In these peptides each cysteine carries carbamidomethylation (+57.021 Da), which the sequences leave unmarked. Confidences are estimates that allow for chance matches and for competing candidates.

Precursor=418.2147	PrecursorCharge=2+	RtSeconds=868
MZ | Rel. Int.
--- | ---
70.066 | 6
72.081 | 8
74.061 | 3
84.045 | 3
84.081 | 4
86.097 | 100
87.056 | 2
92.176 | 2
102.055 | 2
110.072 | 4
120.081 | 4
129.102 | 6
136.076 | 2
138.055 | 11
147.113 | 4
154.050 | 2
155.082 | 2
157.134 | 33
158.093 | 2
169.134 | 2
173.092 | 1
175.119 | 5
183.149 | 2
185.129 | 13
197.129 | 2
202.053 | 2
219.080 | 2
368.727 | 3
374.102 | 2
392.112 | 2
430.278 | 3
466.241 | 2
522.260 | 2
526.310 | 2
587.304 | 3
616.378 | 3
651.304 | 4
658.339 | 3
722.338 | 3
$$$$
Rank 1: LAEDM(ox)LK (confidence 99%)
Share of listed intensity explained: 71%; Protein: Asparagine--tRNA ligase (asnS, B6EKD0); Taxon: Aliivibrio salmonicida; Precursor neutral mass: 834.415 Da; Order not shown by the fragments: D4-L6
Explained peaks: 84.045 is immonium E-H2O, 84.081 is immonium K-NH3, 86.097 is immonium L/I, 102.055 is immonium E, 129.102 is y1-H2O, 147.113 is y1, 157.134 is a2, 185.129 is b2, 374.102 is int EDM(ox)-H2O, 392.112 is int EDM(ox), 522.260 is y4, 587.304 is y5-CH4SO, 651.304 is y5, 658.339 is y6-CH4SO, 722.338 is y6

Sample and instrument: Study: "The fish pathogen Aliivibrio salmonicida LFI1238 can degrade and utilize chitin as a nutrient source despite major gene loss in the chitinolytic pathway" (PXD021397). Sample from Aliivibrio salmonicida LFI1238. The digest was prepared with trypsin. Run on Q Exactive, fragmented with HCD.